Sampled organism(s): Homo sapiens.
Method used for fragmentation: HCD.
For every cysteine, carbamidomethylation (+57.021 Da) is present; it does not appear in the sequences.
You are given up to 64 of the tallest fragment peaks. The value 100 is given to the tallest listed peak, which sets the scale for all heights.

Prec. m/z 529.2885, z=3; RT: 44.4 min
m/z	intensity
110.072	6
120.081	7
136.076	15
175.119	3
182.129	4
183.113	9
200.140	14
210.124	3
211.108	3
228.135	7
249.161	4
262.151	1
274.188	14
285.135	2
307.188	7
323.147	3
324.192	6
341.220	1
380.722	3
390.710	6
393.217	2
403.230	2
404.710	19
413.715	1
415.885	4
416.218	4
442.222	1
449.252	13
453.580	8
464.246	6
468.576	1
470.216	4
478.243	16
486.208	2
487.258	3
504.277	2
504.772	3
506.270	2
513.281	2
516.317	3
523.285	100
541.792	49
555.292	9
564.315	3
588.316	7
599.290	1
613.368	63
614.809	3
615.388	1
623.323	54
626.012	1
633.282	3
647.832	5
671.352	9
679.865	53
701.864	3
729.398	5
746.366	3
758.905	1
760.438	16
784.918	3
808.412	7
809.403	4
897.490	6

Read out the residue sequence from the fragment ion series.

The precursor, m/z 529.2885 with charge state 3+, has neutral mass 1584.844 Da.

Take water plus a proton (19.018) as the start and read the y series from the C-terminus:
y1 175.119: +156.101 = R
y2 274.188: +99.069 = V
y3 403.230: +129.042 = E
y4 516.317: +113.087 = L/I
y5 613.368: +97.051 = P
y6 760.438: +147.070 = F
y7 897.490: +137.052 = H
Subtract the last y ion from the whole peptide (MH+): 688.36 = unidentified residues

b series (read from the N-terminus; start 1.007, a proton):
b2 228.135: +227.128 = possibly A + R, or L/I + N, or Q + V (order not shown)
b3 341.220: +113.085 = L/I

Between the cleavages of b 341.220 and y 897.490, by the precursor mass: 348.15 = unidentified residues

These steps get as far as [227.128 Da]L[348.15 Da]HFPLEVR, leaving the gaps open. Leu and Ile weigh the same, so both are written L.

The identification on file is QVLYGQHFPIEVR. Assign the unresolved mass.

- QV: calculated 227.127, observed 227.128
- YGQ: calculated 348.143, observed 348.15
The peptide's calculated mass is 1584.841 Da.

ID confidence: secure, 99%
Annotation: 110.07 is imm H, 120.08 is imm F, 136.08 is imm Y, 175.12 is y1, 200.14 is a2, 210.12 is b2-18, 211.11 is b2-17, 228.14 is b2, 274.19 is y2, 285.14 is int HF, 307.19 is y5(2+), 323.15 is int GQH, 324.19 is b3-17, 341.22 is b3, 380.72 is y6(2+), 403.23 is y3, 404.71 is b7-18(2+), 413.72 is b7(2+), 415.89 is y10(3+), 416.22 is y10(3+) M+1, 449.25 is y7(2+), 453.58 is y11(3+), 470.22 is int GQHF, 478.24 is b8-18(2+), 486.21 is int YGQH, 487.26 is b4-17, 504.77 is y8-17(2+), 513.28 is y8(2+), 516.32 is y4, 523.29 is precursor-18(3+), 541.79 is y9(2+), 613.37 is y5, 614.81 is y10-17(2+), 623.32 is y10(2+), 647.83 is b11-18(2+), 671.35 is b6-18, 679.87 is y11(2+), 729.40 is y12(2+), 760.44 is y6, 808.41 is b7-18, 809.40 is b7-17, 897.49 is y7